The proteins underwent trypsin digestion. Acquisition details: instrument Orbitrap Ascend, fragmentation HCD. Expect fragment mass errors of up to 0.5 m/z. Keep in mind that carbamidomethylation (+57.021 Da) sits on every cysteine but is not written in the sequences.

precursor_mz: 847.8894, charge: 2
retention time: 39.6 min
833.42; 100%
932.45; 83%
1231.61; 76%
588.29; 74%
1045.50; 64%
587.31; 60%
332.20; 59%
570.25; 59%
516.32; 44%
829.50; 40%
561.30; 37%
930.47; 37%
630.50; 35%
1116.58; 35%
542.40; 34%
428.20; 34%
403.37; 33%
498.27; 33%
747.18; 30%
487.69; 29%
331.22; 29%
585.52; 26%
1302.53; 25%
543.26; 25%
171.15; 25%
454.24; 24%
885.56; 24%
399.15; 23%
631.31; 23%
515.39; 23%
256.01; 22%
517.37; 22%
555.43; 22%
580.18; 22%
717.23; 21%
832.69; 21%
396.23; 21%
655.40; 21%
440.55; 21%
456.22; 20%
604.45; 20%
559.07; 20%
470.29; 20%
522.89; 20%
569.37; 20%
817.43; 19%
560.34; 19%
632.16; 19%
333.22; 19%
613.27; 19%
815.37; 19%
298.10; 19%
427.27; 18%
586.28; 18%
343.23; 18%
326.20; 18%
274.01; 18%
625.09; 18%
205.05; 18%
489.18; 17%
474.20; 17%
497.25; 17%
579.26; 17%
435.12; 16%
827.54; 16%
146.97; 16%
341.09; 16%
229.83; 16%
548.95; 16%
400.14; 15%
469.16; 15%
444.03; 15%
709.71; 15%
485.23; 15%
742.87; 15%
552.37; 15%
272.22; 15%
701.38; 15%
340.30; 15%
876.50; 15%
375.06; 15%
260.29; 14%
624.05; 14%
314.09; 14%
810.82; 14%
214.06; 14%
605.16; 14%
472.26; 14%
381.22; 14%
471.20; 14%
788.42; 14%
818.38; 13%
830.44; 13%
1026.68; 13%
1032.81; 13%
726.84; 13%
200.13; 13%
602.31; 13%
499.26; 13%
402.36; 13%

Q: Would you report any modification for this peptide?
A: Yes. Modification list: a heavy SILAC label on R16.

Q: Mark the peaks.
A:
m/z 516.32: y4
m/z 631.31: y5 +D
m/z 833.42: y7 +SD
m/z 932.45: y8 +V
m/z 1045.50: y9 +L
m/z 1116.58: y10 +A
m/z 1231.61: y11 +D
m/z 1302.53: y12 +A
m/z 205.05: b2 +FG
m/z 579.26: b6
m/z 498.27: y4-H2O
m/z 613.27: y5-H2O
m/z 815.37: y7-H2O
m/z 561.30: b6-H2O

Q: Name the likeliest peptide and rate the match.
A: FGSTADALVSDDETTR[Label:13C(6)15N(4)] 0.99

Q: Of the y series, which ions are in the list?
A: y4, y5, y7, y8, y9, y10, y11 and y12.

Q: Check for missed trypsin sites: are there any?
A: Count: 0.

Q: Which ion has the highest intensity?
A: m/z: 833.42 | Ion: y7 | Description: the last 7 residues (SDDETTR), charge 1+

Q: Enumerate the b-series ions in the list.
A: b2 and b6.